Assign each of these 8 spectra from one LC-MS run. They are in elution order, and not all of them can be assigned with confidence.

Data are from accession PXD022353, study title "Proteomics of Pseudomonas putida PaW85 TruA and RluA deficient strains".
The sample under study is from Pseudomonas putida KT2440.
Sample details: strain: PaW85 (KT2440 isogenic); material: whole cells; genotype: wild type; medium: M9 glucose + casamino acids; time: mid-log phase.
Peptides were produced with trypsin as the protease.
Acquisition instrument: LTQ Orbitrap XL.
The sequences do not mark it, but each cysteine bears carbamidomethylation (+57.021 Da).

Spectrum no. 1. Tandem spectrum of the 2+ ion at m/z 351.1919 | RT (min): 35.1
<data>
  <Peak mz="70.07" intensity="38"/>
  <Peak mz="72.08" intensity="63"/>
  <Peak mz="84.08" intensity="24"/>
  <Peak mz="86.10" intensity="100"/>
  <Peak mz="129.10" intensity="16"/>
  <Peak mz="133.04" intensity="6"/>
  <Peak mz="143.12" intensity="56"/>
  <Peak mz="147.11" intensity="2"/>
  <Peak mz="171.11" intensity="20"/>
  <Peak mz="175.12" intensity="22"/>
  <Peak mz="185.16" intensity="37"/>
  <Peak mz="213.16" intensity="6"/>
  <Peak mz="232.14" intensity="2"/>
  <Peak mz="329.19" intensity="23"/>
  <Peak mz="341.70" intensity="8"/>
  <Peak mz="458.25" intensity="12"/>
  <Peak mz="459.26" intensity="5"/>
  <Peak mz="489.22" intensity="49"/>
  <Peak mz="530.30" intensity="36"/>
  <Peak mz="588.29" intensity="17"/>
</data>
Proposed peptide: LGAPMGR (fair, 70%) or other (speculative, 30%)
Precursor neutral mass: 700.369 Da
Peaks accounted for:
y1 +R: 175.12
y2 +G: 232.14
y6: 588.29
b2 +LG: 171.11
a2: 143.12
imm. P: 70.07
imm. L/I: 86.10

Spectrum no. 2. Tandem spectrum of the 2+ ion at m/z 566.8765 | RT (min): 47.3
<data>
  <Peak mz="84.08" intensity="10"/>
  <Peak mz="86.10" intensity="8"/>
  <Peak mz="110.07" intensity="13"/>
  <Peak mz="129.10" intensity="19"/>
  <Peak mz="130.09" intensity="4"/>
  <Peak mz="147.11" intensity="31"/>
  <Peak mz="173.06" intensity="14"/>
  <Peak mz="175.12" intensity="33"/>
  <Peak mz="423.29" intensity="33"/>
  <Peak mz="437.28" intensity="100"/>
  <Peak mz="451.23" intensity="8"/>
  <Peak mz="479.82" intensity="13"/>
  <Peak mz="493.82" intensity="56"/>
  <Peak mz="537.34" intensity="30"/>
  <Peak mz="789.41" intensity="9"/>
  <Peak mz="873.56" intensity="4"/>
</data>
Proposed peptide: none found
Precursor neutral mass: 1131.738 Da

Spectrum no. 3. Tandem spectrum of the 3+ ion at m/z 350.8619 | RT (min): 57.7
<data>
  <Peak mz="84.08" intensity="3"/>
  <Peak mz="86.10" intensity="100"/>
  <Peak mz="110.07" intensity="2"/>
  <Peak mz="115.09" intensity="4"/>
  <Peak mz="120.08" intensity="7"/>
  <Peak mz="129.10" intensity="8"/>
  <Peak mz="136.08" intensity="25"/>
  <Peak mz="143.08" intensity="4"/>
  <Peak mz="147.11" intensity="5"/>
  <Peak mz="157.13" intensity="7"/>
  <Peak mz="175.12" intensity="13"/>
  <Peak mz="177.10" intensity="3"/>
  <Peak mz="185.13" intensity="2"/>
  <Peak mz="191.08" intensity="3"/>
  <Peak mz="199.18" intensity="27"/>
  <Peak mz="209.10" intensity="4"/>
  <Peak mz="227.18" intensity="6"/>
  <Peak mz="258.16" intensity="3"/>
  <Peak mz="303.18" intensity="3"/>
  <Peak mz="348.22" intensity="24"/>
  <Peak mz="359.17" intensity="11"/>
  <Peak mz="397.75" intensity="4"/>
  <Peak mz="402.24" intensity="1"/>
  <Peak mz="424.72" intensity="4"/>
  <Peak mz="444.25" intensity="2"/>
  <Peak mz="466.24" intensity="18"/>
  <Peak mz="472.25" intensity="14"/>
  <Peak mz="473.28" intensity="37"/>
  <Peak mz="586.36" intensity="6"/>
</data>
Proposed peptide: SRDILYQR (good, 85%) or other (speculative, 15%)
Precursor neutral mass: 1049.564 Da
Peaks accounted for:
y1 +R: 175.12
y2 +Q: 303.18
y3 +Y: 466.24
b3 +SRD: 359.17
b4 +I: 472.25
a4: 444.25
internal-IL-CO: 199.18
internal-IL: 227.18
imm. L/I: 86.10
imm. Y: 136.08

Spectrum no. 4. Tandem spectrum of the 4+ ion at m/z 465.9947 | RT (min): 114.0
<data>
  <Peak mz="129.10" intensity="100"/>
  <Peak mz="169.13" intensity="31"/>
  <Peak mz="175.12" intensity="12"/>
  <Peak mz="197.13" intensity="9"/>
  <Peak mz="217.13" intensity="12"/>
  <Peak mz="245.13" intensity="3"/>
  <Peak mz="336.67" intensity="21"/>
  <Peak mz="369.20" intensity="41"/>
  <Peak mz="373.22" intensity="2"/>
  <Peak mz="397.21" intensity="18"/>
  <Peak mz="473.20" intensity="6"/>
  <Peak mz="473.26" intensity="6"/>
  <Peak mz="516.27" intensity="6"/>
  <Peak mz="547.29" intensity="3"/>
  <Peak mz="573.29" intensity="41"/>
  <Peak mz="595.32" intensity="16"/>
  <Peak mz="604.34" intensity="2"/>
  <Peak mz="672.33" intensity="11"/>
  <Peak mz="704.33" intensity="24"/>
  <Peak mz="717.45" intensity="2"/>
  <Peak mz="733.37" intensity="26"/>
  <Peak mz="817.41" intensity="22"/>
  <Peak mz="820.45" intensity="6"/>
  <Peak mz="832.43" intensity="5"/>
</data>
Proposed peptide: none found
Precursor neutral mass: 1859.950 Da

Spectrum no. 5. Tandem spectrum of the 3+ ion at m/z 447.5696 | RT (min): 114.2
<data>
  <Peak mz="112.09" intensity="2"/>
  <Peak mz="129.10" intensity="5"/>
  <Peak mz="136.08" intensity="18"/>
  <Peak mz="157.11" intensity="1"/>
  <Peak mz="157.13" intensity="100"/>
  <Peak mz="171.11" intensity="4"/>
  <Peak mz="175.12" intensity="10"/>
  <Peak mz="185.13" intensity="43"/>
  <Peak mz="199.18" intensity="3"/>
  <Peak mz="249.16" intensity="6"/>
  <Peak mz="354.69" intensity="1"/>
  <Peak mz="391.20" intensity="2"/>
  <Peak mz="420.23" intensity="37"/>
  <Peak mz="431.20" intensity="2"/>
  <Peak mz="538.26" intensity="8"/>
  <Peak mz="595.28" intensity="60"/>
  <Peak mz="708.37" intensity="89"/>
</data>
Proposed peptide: RYAEIGFEISR (tentative, 40%) or other (tentative, 60%)
Precursor neutral mass: 1339.687 Da
Peaks accounted for:
y1 +R: 175.12
y6: 708.37
y6++: 354.69
b3 +RYA: 391.20
y1-H2O: 157.11
imm. R-NH3: 112.09
imm. Y: 136.08

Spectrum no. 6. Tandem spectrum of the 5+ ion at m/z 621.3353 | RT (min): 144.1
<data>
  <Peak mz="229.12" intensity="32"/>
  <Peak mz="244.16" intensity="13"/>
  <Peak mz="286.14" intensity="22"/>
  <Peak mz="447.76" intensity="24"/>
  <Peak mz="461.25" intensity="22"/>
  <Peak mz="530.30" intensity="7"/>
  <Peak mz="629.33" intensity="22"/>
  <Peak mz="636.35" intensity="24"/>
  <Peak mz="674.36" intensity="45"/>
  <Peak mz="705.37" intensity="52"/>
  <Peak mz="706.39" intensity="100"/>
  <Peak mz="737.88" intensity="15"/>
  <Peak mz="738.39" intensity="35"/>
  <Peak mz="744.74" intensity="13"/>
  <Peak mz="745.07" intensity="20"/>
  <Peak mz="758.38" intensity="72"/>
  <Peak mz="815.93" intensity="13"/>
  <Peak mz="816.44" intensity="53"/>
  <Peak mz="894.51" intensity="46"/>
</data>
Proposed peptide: GKGFAPAEIDPIGYHAITKLEPADKPAAPK (good, 90%)
Precursor neutral mass: 3101.640 Da
Peaks accounted for:
y2 +PK: 244.16
y9: 894.51
y9++: 447.76
y18+++: 636.35
y20+++ +PI: 706.39
y21+++ +D: 744.74
b5: 461.25
b7 +PA: 629.33
b8 +E: 758.38
internal-ID: 229.12
y21+++ iso1: 745.07

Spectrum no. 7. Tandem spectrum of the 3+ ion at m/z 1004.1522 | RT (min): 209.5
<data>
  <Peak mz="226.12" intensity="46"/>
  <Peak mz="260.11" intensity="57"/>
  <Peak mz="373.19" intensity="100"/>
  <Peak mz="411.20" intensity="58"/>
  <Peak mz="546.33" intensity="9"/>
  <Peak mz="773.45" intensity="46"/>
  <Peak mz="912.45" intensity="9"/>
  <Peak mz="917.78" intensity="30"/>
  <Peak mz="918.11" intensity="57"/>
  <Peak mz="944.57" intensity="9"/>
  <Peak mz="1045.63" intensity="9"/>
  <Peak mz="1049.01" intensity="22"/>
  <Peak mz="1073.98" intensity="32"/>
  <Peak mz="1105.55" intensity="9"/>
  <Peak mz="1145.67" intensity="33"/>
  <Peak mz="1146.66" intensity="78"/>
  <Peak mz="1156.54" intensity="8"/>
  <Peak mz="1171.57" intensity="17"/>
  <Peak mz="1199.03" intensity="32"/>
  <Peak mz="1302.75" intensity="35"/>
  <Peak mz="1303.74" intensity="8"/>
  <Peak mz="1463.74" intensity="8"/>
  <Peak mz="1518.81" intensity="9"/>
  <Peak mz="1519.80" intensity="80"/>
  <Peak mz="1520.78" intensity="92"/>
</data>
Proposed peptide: none found
Precursor neutral mass: 3009.435 Da

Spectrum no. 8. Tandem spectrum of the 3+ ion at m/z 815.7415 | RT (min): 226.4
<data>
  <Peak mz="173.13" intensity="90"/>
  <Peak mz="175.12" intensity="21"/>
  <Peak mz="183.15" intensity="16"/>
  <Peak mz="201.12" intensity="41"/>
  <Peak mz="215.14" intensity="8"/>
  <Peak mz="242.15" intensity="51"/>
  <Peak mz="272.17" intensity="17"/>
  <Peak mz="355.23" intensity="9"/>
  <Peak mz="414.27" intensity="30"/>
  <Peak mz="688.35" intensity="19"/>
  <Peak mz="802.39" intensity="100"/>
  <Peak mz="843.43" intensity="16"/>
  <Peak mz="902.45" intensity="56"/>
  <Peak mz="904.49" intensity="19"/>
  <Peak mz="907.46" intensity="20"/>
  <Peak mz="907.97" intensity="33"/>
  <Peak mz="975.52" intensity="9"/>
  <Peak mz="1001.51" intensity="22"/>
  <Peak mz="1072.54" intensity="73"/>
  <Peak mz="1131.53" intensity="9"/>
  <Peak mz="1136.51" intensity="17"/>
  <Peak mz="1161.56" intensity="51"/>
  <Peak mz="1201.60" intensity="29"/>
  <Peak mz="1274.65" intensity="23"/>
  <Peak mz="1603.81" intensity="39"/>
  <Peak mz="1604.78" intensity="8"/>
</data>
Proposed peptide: SITSNEPLPALSVMYHVSDAWK (good, 90%)
Precursor neutral mass: 2444.203 Da
Peaks accounted for:
y9: 1136.51
y14++: 802.39
y16++ +PL: 907.46
y19++ +SNE: 1072.54
b2 +SI: 201.12
b15: 1603.81
a2: 173.13
internal-IT: 215.14
y16++ iso1: 907.97